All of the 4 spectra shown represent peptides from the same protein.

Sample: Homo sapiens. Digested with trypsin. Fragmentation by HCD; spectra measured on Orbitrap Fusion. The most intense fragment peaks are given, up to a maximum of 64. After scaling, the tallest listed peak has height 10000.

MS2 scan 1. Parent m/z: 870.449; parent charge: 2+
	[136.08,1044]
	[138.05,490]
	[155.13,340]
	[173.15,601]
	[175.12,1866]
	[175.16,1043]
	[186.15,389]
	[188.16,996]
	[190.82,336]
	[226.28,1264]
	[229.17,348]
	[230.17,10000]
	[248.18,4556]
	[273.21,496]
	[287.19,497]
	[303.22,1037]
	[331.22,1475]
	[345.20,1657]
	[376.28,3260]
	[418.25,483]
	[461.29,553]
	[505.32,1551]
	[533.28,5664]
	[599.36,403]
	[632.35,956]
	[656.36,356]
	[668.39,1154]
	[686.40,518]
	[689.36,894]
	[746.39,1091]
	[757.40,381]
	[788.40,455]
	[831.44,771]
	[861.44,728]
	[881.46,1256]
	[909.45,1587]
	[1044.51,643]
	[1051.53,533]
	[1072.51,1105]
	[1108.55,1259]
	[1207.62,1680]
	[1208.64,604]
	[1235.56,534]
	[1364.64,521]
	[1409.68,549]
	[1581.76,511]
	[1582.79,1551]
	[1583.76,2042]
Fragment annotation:
376.28 → y1 +K(+229.16)
505.32 → y2 +E
668.39 → y3 +Y
831.44 → y4 +Y
1051.53 → y6 +GY
1108.55 → y7 +G
1207.62 → y8 +V
1409.68 → y10 +SD
331.22 → b1 +(+229.16)-T
418.25 → b2 +S
533.28 → b3 +D
632.35 → b4 +V
689.36 → b5 +G
746.39 → b6 +G
909.45 → b7 +Y
1072.51 → b8 +Y
1235.56 → b9 +Y
1364.64 → b10 +E
303.22 → a1
881.46 → a7
861.44 → p-H2O++
136.08 → imm Y
230.17 → whole tag
Ranking:
#1 (+229.16)-TSDVGGYYYEK(+229.16) | confident, 99%

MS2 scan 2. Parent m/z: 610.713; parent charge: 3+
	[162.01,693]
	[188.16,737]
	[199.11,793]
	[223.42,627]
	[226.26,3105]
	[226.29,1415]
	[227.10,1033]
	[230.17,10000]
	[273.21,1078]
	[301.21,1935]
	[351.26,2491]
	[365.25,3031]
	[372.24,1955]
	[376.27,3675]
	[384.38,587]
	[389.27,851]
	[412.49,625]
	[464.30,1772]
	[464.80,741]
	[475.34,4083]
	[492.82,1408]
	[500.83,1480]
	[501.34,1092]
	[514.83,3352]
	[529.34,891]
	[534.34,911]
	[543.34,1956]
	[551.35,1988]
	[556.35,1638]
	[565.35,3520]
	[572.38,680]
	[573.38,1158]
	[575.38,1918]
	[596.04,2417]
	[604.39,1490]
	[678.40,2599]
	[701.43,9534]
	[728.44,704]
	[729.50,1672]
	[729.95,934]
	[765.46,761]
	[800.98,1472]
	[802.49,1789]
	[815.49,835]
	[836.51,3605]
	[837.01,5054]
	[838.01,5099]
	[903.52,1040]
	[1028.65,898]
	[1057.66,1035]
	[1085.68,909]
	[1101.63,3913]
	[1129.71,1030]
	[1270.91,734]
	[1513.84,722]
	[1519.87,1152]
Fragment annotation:
376.27 → y1 +K(+229.16)
475.34 → y2 +V
604.39 → y3 +E
701.43 → y4 +P
802.49 → y5 +T
903.52 → y6 +T
1101.63 → y8 +PT
729.95 → y9++ +K(+229.16)
765.46 → y10++ +A
301.21 → b1 +(+229.16)-A
372.24 → b2 +A
729.50 → b3 +K(+229.16)
365.25 → b3++
464.30 → b5++ +PT
1028.65 → b6 +T
514.83 → b6++
1129.71 → b7 +T
565.35 → b7++
678.40 → b9++ +PE
556.35 → b7-H2O++
273.21 → a1
199.11 → int PT
227.10 → int PE
230.17 → whole tag
Ranking:
#1 (+229.16)-AAK(+229.16)PTTTPEVK(+229.16) | confident, 99%

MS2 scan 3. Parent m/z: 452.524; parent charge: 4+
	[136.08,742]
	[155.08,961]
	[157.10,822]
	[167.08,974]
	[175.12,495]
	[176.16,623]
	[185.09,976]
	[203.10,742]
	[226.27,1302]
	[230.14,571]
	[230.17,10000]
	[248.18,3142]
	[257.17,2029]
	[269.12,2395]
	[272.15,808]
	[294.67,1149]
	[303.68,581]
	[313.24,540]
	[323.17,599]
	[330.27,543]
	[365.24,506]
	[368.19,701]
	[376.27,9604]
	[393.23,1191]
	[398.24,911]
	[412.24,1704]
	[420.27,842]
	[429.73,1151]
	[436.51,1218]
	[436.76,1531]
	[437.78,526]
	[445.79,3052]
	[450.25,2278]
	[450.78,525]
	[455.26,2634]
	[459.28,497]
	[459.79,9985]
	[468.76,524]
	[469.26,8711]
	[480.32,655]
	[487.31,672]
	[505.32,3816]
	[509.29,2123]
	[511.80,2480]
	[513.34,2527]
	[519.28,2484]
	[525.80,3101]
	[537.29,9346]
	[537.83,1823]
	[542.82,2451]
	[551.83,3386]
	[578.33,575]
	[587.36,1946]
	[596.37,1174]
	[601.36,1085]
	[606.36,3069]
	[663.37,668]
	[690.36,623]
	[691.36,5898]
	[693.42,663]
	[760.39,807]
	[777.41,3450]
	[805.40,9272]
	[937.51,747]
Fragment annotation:
376.27 → y1 +K(+229.16)
505.32 → y2 +E
606.36 → y3 +T
459.79 → b4++
551.83 → b6++ +PS
601.36 → b7++ +V
487.31 → y2-H2O
450.78 → b4-H2O++
542.82 → b6-H2O++
230.17 → whole tag
Ranking:
#1 (+229.16)-TETK(+229.16)PSVTEK(+229.16) | confident, 98%

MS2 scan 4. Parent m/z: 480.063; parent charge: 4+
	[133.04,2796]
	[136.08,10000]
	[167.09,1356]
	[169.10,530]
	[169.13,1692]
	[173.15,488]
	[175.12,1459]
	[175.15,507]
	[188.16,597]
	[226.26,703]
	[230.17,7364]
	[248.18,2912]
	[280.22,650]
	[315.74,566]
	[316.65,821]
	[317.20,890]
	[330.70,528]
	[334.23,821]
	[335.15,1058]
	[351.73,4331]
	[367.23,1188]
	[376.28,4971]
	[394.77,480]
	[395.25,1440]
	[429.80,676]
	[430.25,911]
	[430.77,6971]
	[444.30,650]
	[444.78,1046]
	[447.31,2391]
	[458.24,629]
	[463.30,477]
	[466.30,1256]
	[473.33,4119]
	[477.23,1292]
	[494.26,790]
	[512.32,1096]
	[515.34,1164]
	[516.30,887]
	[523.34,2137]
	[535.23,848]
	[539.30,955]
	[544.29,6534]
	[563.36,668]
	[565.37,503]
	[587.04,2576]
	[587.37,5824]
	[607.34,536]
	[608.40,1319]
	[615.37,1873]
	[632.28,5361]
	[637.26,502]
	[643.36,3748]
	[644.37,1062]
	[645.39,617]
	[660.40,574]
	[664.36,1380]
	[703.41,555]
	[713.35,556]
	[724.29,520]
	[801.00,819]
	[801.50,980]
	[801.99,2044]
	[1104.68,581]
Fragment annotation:
376.28 → y1 +K(+229.16)
473.33 → y2 +P
444.30 → y4++ +GK(+229.16)
515.34 → y6++ +AA
608.40 → y8++ +SV
351.73 → b2++ +(+229.16)-K(+229.16)D
395.25 → b3++ +S
444.78 → b4++ +V
230.17 → whole tag
Ranking:
#1 (+229.16)-K(+229.16)DSVAAGK(+229.16)PK(+229.16) | confident, 99%

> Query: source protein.
Microtubule-associated protein 1B (MAP1B, P46821).